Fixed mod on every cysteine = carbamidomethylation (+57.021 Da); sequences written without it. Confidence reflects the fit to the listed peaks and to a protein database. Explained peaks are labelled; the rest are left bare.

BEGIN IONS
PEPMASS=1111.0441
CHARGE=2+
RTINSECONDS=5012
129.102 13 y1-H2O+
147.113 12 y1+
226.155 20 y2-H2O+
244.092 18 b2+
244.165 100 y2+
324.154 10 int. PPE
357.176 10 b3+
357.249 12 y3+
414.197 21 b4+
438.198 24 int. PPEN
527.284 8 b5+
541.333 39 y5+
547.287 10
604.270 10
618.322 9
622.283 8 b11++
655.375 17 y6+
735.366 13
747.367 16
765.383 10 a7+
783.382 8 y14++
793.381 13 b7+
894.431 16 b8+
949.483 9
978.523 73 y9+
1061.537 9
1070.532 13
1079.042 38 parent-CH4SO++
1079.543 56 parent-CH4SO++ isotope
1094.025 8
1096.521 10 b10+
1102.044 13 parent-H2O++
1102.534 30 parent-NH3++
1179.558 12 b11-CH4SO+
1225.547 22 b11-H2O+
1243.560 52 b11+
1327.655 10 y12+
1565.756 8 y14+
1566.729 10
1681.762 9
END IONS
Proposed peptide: NELGIEHTTTM(+15.99)PPENPSLPK (almost certain, 99%)
Molecular formula: C95H153N25O34S
Monoisotopic mass: 2220.0732 Da
Precursor error: +0.2 ppm
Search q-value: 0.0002
Measured neutral mass: 2220.074 Da

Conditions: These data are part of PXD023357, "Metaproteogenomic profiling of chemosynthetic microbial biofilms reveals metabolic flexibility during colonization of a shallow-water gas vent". Experimental condition: organism: microbial mat metagenome (Epsilon- and Gammaproteobacteria); material: filamentous microbial biofilm; setting: shallow-water marine gas vent, about 3 m depth; extract: total protein, Laemmli buffer and urea, in-gel trypsin digest; method: label-free nanoLC-MS/MS, C18, Q Exactive HF, data-dependent acquisition. The proteins had been digested by trypsin.